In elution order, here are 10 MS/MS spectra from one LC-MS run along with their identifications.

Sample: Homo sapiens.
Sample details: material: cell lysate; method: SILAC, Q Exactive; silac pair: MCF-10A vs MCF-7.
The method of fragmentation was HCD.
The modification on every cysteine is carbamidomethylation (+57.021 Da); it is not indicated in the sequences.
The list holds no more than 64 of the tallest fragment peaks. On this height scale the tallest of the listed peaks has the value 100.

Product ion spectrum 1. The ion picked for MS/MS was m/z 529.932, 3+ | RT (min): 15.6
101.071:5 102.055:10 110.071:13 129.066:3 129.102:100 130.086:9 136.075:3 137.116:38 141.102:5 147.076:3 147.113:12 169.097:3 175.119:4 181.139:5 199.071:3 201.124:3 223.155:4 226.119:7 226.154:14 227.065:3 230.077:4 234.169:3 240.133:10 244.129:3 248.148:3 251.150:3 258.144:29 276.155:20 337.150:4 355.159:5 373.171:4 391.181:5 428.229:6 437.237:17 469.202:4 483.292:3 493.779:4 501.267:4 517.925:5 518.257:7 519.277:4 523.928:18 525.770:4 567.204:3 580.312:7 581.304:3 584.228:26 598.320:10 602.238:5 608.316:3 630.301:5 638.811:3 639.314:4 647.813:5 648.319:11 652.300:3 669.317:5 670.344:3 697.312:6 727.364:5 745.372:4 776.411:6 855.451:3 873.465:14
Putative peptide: EDKNDIPKEKDEK
Certainty: 99%
Runners-up: none found
Chemical formula: C66H110N18O27 | Share of listed intensity explained: 68% | Cleavages seen: 9 of 12
Peak labels: {"129.102": "y1-H2O", "258.144": "y2-H2O", "584.228": "b5-H2O", "276.155": "y2", "523.928": "precursor-H2O^3", "437.237": "y7^2", "226.154": "int(PK)", "873.465": "y7", "147.113": "y1", "648.319": "y5", "598.320": "int(PKEKD)", "102.055": "a1", "130.086": "y1-NH3", "428.229": "y7-H2O^2", "776.411": "y6", "697.312": "b6-H2O", "355.159": "b3-H2O", "727.364": "int(PKEKDE)", "647.813": "b11-H2O^2", "602.238": "b5", "391.181": "y3", "469.202": "b4-H2O", "493.779": "y8^2", "519.277": "y4", "501.267": "y4-H2O", "373.171": "b3", "230.077": "int(ND)", "855.451": "y7-H2O", "227.065": "b2-H2O", "608.316": "y10^2", "483.292": "int(PKEK)", "244.129": "int(DK)"}

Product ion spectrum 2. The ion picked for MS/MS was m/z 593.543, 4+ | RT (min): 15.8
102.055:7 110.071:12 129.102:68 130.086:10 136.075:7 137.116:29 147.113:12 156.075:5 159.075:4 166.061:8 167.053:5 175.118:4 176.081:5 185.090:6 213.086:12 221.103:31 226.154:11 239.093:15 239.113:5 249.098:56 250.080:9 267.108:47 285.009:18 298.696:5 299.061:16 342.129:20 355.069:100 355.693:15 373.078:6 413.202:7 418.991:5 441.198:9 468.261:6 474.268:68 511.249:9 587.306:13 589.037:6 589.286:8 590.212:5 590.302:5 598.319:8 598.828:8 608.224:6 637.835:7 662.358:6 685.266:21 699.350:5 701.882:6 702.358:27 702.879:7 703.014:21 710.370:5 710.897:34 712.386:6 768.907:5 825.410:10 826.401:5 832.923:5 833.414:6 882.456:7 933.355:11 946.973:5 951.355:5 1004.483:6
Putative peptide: EHPDEVEDPKNKKDAKSNYK
Certainty: 99%
Runners-up: none found
Chemical formula: C101H159N29O37 | Share of listed intensity explained: 55% | Cleavages seen: 12 of 19
Peak labels: {"474.268": "y12^3", "129.102": "y1-H2O", "249.098": "b2-H2O", "267.108": "b2", "710.897": "y12^2", "702.358": "y18^3", "355.693": "y6^2", "147.113": "y1", "213.086": "int(PD)", "110.071": "Imm-H", "933.355": "b8-H2O", "226.154": "int(PK)", "825.410": "y7", "130.086": "y1-NH3", "511.249": "y4", "589.286": "precursor-NH3^4", "598.319": "y10^2", "413.202": "y7^2", "882.456": "y15^2", "102.055": "a1", "136.075": "Imm-Y", "701.882": "y12-H2O^2", "185.090": "int(PD-CO)", "589.037": "precursor-H2O^4", "608.224": "b5", "1004.483": "y17^2", "662.358": "y11^2", "832.923": "y14^2", "710.370": "y6", "590.212": "b5-H2O", "946.973": "y16^2", "951.355": "b8", "239.113": "a2"}

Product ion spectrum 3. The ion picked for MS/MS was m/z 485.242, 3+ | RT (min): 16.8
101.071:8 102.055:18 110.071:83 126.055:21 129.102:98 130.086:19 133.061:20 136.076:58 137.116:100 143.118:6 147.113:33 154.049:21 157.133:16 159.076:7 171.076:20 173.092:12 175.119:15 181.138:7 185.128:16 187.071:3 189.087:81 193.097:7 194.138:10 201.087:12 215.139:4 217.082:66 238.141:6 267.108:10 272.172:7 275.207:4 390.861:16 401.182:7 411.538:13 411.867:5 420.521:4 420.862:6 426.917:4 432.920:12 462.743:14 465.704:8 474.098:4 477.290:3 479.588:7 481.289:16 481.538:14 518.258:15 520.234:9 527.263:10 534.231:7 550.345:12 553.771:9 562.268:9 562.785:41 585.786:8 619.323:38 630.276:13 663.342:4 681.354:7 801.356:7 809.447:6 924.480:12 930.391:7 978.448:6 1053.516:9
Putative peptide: SELAEDKENYKK
Certainty: 99%
Runners-up: none found
Chemical formula: C62H100N16O24 | Share of listed intensity explained: 47% | Cleavages seen: 8 of 11
Peak labels: {"129.102": "y1-H2O", "189.087": "a2", "217.082": "b2", "136.076": "Imm-Y", "562.785": "y9^2", "619.323": "y10^2", "147.113": "y1", "130.086": "y1-NH3", "102.055": "Imm-E", "518.258": "y8-H2O^2", "462.743": "y7^2", "924.480": "y7", "527.263": "y8^2", "553.771": "y9-H2O^2", "1053.516": "y8", "681.354": "y5", "809.447": "y6", "275.207": "y2", "663.342": "y5-H2O"}

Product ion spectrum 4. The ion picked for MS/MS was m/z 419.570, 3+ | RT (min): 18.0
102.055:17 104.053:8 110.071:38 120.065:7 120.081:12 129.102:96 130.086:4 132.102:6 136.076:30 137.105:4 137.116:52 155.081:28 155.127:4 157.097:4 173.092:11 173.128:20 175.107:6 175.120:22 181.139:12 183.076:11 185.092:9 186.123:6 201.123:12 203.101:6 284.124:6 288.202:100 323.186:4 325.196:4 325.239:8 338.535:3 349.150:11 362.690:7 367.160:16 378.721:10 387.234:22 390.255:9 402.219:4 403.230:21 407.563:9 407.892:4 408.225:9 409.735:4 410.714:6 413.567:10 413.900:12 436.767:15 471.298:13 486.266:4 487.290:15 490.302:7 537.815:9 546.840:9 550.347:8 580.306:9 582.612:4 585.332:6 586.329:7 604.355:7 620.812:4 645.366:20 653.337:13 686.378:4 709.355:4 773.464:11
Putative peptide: [Gln->pyro-Glu]-QATTVKNKDIR
Certainty: 99%
Runners-up: none found
Chemical formula: C53H93N17O18 | Share of listed intensity explained: 39% | Cleavages seen: 8 of 10
Peak labels: {"288.202": "y2", "155.081": "a2", "387.234": "y6^2", "175.120": "y1", "403.230": "y3", "645.366": "y5", "367.160": "b4-H2O", "436.767": "y7^2", "487.290": "y8^2", "413.900": "precursor-NH3^3", "773.464": "y6", "183.076": "b2", "378.721": "y6-NH3^2", "413.567": "precursor-H2O^3", "537.815": "y9^2", "284.124": "b3", "709.355": "b7-NH3", "325.196": "y8^3", "323.186": "y5^2", "486.266": "int(KNKD)"}

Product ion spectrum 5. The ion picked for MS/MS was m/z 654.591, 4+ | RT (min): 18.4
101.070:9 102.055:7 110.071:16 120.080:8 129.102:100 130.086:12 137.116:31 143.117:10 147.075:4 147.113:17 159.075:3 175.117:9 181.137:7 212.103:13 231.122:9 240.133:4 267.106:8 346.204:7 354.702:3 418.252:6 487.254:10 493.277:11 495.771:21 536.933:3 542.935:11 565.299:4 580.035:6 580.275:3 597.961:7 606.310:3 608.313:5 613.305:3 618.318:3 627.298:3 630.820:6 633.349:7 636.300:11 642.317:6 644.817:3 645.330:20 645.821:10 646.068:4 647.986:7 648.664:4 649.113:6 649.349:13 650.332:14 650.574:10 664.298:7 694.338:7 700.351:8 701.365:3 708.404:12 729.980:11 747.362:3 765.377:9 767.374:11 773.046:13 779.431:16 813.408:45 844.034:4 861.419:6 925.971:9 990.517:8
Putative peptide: GIKHEEAPGHRPTTNPNASKFAQK
Certainty: 90%
Runners-up: none found
Chemical formula: C113H179N37O35 | Share of listed intensity explained: 60% | Cleavages seen: 10 of 23
Peak labels: {"129.102": "y1-H2O", "813.408": "b15^2", "495.771": "y9^2", "645.330": "y12-NH3^2", "147.113": "y1", "110.071": "Imm-H", "779.431": "y7", "650.332": "precursor-NH3^4", "773.046": "y21^3", "708.404": "y6", "130.086": "y1-NH3", "493.277": "y4", "487.254": "y9-NH3^2", "143.117": "a2", "765.377": "b7", "925.971": "y17^2", "101.070": "Imm-Q", "120.080": "Imm-F", "990.517": "y9", "694.338": "b6", "346.204": "y3", "102.055": "Imm-E", "418.252": "b4-H2O", "580.035": "y21^4", "565.299": "b5", "747.362": "b7-H2O", "644.817": "y12-H2O^2", "354.702": "y6^2"}

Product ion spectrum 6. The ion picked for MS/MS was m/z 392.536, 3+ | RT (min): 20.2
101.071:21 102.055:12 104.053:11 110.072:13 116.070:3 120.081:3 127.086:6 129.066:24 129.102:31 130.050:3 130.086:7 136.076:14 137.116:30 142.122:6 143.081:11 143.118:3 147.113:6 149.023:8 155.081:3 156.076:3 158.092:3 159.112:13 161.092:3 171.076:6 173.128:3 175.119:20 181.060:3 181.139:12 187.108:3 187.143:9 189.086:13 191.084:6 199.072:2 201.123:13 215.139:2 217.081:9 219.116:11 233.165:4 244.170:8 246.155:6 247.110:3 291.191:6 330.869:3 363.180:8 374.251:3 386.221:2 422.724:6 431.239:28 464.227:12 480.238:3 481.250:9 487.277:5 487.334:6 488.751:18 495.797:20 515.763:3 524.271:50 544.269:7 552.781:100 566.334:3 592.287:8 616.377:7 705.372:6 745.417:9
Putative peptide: AGADRLQTGMR
Certainty: 99%
Runners-up: none found
Chemical formula: C46H82N18O16S | Share of listed intensity explained: 47% | Cleavages seen: 9 of 10
Peak labels: {"552.781": "y10^2", "524.271": "y9^2", "431.239": "y7^2", "129.066": "b2", "101.071": "a2", "175.119": "y1", "488.751": "y8^2", "464.227": "y4", "104.053": "Imm-M", "363.180": "y3", "592.287": "y5", "544.269": "y10-NH3^2", "705.372": "y6", "422.724": "y7-NH3^2", "480.238": "y8-NH3^2", "158.092": "y1-NH3", "515.763": "y9-NH3^2"}

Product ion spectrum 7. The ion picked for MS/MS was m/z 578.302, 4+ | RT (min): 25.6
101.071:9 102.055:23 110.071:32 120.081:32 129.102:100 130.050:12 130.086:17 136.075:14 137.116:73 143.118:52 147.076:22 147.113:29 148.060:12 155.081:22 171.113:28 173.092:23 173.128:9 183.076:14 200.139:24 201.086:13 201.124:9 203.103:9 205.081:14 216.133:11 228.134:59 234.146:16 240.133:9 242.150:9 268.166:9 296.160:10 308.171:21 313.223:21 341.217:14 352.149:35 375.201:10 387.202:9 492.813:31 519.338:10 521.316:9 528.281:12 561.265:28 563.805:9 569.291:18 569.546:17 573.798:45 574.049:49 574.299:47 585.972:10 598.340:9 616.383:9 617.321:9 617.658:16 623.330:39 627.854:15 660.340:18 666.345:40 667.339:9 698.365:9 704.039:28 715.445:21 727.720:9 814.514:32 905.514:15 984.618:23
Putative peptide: EALELRDNDKTRYMGKGVSK
Certainty: 90%
Runners-up: none found
Chemical formula: C97H164N30O33S | Share of listed intensity explained: 40% | Cleavages seen: 8 of 19
Peak labels: {"129.102": "y1-H2O", "574.049": "precursor-NH3^4", "574.299": "precursor-NH3^4 isotope", "573.798": "precursor-H2O^4", "666.345": "y17^3", "623.330": "y16^3", "147.113": "y1", "704.039": "y18^3", "102.055": "a1", "173.092": "a2", "130.086": "y1-NH3", "234.146": "y2", "627.854": "y11^2", "136.075": "Imm-Y", "183.076": "b2-H2O", "201.086": "b2", "528.281": "y18^4", "216.133": "y2-H2O", "296.160": "b3-H2O", "563.805": "y10^2", "727.720": "y19^3"}

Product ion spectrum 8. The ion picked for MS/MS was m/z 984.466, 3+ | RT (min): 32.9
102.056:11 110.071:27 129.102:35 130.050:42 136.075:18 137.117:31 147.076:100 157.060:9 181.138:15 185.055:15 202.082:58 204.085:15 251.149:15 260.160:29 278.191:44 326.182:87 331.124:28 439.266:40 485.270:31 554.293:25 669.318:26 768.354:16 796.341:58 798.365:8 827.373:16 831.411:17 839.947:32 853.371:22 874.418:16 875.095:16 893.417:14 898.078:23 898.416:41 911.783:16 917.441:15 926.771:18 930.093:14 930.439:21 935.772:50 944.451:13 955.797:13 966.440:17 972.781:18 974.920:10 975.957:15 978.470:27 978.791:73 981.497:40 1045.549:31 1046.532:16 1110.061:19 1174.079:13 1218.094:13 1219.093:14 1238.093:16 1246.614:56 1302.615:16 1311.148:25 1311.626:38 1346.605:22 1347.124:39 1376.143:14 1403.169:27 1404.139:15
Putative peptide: SNEEGSEEKGPEVREYREKVETELQ
Certainty: 90%
Runners-up: none found
Chemical formula: C122H195N35O50 | Share of listed intensity explained: 42% | Cleavages seen: 10 of 24
Peak labels: {"147.076": "y1", "978.791": "precursor-NH3^3", "202.082": "b2", "1246.614": "y21^2", "130.050": "y1-NH3", "981.497": "y16^2", "839.947": "y13^2", "1045.549": "y17^2", "260.160": "y2", "331.124": "b3", "978.470": "precursor-H2O^3", "1403.169": "b24^2", "1311.148": "y22^2", "1346.605": "b23^2", "1110.061": "y18^2", "136.075": "Imm-Y", "1238.093": "y21-NH3^2", "1302.615": "y22-NH3^2", "185.055": "b2-NH3", "917.441": "y23^3", "1218.094": "y20^2", "102.056": "Imm-E"}

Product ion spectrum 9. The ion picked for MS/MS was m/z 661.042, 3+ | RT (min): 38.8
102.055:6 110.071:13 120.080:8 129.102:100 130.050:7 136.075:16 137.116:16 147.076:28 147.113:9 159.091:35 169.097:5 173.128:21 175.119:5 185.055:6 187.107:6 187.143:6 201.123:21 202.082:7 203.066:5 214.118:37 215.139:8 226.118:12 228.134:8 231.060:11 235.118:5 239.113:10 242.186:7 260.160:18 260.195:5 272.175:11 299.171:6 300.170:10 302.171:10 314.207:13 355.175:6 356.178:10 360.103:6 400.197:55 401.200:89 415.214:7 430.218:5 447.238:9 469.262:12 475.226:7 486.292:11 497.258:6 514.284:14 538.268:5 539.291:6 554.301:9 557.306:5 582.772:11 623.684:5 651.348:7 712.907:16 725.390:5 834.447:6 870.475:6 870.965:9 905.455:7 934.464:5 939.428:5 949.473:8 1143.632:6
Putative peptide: IKNSNPALNDNLEKGLLK
Certainty: 90%
Runners-up: none found
Chemical formula: C86H149N25O28 | Share of listed intensity explained: 21% | Cleavages seen: 7 of 17
Peak labels: {"129.102": "y1-H2O", "712.907": "y13^2", "147.113": "y1", "242.186": "b2", "1143.632": "y10", "870.475": "y16^2", "539.291": "b5-H2O", "187.143": "y3^2", "102.055": "Imm-E", "260.195": "y2", "725.390": "b7", "557.306": "b5"}

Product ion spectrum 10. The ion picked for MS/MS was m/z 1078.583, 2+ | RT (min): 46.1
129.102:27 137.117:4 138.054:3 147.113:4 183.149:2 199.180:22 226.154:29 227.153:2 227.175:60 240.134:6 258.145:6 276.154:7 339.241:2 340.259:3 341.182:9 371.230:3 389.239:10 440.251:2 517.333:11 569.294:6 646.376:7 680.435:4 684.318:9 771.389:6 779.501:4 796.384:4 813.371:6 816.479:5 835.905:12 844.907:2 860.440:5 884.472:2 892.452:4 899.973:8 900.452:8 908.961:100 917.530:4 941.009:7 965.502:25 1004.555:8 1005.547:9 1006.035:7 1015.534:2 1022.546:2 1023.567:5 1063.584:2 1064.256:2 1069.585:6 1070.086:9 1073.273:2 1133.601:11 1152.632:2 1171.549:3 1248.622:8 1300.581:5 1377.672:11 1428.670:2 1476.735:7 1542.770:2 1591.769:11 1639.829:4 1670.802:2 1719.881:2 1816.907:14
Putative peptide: ILLPKDVEDESTGLEKIEK
Certainty: 99%
Runners-up: none found
Chemical formula: C95H162N22O34 | Share of listed intensity explained: 85% | Cleavages seen: 16 of 18
Peak labels: {"908.961": "y16^2", "227.175": "b2", "226.154": "int(PK)", "129.102": "y1-H2O", "965.502": "y17^2", "199.180": "a2", "1816.907": "y16", "1377.672": "y12", "1133.601": "y10", "1591.769": "y14", "517.333": "y4", "389.239": "y3", "341.182": "int(PKD)", "1070.086": "precursor-NH3^2", "1005.547": "b18^2", "684.318": "int(PKDVED)", "1248.622": "y11", "1004.555": "y9", "900.452": "y16-NH3^2", "1476.735": "y13", "646.376": "y5", "941.009": "b17^2", "276.154": "y2", "569.294": "int(PKDVE)", "258.145": "y2-H2O", "1069.585": "precursor-H2O^2", "860.440": "y15^2", "1023.567": "b9", "816.479": "y7", "680.435": "b6", "1639.829": "b15", "779.501": "b7", "917.530": "y8", "147.113": "y1", "796.384": "y14^2", "340.259": "b3", "371.230": "y3-H2O", "339.241": "int(LPK)", "440.251": "int(PKDV)", "1719.881": "y15", "884.472": "b16^2"}